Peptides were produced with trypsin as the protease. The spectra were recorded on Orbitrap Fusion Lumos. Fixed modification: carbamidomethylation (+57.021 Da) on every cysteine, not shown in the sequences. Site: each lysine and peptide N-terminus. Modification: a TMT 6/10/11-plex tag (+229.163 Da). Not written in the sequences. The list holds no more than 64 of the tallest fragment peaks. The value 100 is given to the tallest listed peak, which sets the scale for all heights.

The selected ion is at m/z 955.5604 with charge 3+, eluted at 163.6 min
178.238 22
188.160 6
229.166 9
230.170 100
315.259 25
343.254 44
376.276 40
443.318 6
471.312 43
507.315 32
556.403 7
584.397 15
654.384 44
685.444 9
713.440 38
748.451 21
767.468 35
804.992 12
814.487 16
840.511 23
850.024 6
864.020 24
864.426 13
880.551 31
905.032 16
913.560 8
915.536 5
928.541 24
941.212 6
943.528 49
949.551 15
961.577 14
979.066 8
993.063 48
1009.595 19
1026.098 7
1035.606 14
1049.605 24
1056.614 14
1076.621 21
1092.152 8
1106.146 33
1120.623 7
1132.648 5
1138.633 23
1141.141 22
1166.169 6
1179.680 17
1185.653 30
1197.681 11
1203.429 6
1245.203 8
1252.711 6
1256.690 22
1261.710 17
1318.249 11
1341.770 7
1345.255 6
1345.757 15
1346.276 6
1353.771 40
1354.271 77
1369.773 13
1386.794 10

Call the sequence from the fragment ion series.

The precursor appears at m/z 955.5604 with charge 3+; its neutral mass is 2863.659 Da.

Here is the y series, read from the C-terminus and starting from water plus a proton (19.018):
y1 376.276: +357.258 = K(+229.16)
y2 507.315: +131.039 = M
y3 654.384: +147.069 = F
y4 767.468: +113.084 = L/I
y5 880.551: +113.083 = L/I
y6 1009.595: +129.044 = E
y7 1138.633: +129.038 = E
Beyond the last y ion, up to the whole peptide (MH+): 1726.03 = an open gap

Stepping through the b ions from the N-terminus, beginning from a proton (1.007):
b1 343.254: +342.247 = L/I with the terminal +229.16
b2 471.312: +128.058 = Q
b3 584.397: +113.085 = L/I
b4 713.440: +129.043 = E
b5 814.487: +101.047 = T
b6 943.528: +129.041 = E
b7 1056.614: +113.086 = L/I
b8 1185.653: +129.039 = E
b9 1256.690: +71.037 = A
b10 1369.773: +113.083 = L/I

Between the cleavages of b 1369.773 and y 1138.633, by the precursor mass: 357.27 = K(+229.16)

The matching peptide is LQLETEIEALKEELLFMK; 2863.659 Da is its calculated mass. These steps cannot tell L from I.

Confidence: firm, 99%
Ion assignments:
mz,ion
230.170,cleaved tag
315.259,a1
343.254,b1
376.276,y1
443.318,a2
471.312,b2
507.315,y2
556.403,a3
584.397,b3
654.384,y3
685.444,a4
713.440,b4
748.451,y8^2+
767.468,y4
804.992,y9^2+
814.487,b5
840.511,y10^2+
864.020,b11^2+
880.551,y5
905.032,y11^2+
915.536,a6
928.541,b12^2+
943.528,b6
949.551,prec-H2O^3+
961.577,y12^2+
993.063,b13^2+
1009.595,y6
1026.098,y13^2+
1049.605,b14^2+
1056.614,b7
1076.621,y14^2+
1106.146,b15^2+
1120.623,y7-H2O
1138.633,y7
1141.141,y15^2+
1179.680,b16^2+
1185.653,b8
1197.681,y16^2+
1245.203,b17^2+
1252.711,y17-H2O^2+
1256.690,b9
1261.710,y17^2+
1369.773,b10